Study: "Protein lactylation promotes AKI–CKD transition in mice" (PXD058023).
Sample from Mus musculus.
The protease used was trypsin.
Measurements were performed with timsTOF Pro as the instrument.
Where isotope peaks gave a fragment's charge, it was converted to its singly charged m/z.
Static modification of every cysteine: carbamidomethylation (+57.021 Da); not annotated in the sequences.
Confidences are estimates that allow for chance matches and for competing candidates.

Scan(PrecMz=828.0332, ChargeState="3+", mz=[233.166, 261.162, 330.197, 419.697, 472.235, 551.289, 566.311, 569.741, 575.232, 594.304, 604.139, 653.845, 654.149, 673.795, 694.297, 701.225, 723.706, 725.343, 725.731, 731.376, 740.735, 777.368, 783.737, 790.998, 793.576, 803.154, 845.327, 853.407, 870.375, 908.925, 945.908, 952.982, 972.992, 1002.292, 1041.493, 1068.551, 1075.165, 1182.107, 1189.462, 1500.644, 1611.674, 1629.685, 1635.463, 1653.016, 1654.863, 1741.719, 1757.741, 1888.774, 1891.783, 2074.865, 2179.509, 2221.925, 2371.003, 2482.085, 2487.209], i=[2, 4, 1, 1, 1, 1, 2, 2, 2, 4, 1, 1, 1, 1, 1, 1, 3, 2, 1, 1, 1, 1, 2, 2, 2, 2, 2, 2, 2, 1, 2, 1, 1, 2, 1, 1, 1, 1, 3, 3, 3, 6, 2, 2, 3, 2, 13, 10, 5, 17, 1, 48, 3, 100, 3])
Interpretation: LFFWMQEPK[hydroxyisobutyryl]TDQDEEHCR (40%)
Precursor neutral mass: 2481.078 Da
Ions assigned:
2482.09  precursor
2221.93  y16
2074.87  y15
1757.74  y13
1888.77  y14
1629.69  y12
594.30  b4
261.16  b2
1500.64  y11
1189.46  y9
1611.67  y12-H2O
725.34  b5
575.23  internal WMQE
233.17  a2
566.31  a4
853.41  b6
870.38  y13-H2O(2+)
845.33  y6